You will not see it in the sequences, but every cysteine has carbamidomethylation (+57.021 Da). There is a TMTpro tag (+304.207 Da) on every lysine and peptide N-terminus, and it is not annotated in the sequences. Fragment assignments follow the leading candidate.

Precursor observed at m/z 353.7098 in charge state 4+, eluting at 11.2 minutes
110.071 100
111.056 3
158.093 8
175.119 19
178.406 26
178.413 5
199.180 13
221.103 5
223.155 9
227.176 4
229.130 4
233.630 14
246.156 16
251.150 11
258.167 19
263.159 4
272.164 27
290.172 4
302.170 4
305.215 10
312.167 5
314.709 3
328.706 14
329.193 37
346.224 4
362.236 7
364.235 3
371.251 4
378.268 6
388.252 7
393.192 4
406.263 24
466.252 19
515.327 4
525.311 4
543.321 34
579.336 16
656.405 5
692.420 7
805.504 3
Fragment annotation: 110.071 = H immonium; 158.093 = y1-NH3; 175.119 = y1; 199.180 = int LI-CO; 223.155 = int HL-CO; 227.176 = int LI; 229.130 = y2-NH3; 246.156 = y2; 251.150 = int HL; 263.159 = b2-H2O^2; 272.164 = b2^2; 305.215 = cleaved tag; 328.706 = b3^2; 329.193 = y3-CH4SO; 364.235 = int HLI; 378.268 = a1; 393.192 = y3; 406.263 = b1; 466.252 = y4-CH4SO; 515.327 = a2; 525.311 = b2-H2O; 543.321 = b2; 579.336 = y5-CH4SO; 656.405 = b3; 692.420 = y6-CH4SO; 805.504 = y7-CH4SO
Candidate: THLILHM[Oxidation]AR [0.99]
Modified residues: oxidation on M7; Precursor error: +0.8 ppm; Matched intensity: 79%; Cleavages seen: 6 of 8; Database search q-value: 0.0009; Measured neutral mass: 1410.810 Da; Order not fixed by the main ion series: I4-H6

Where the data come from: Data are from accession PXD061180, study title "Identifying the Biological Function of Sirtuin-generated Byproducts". The origin of the sample is Homo sapiens. HCT116 NP-40 lysates treated 30 min with 1 mM metabolite or water, heated 48-58 °C, soluble fraction pooled, SP3 trypsin/LysC digestion, TMTpro labelling, basic RP fractionation (12 fractions), nanoLC-MS/MS on Orbitrap Fusion Lumos, HCD MS2. Conditions of this sample: strain: HCT116; material: cell lysate; extract: soluble fraction after 48-58 °C heat gradient; multiplexed treatments: water control, O-acetyl-ADP-ribose, ADP-ribose, nicotinamide, NAD, AMP (1 mM each). The digesting enzyme was trypsin. Which instrument and fragmentation? Orbitrap Fusion Lumos and HCD.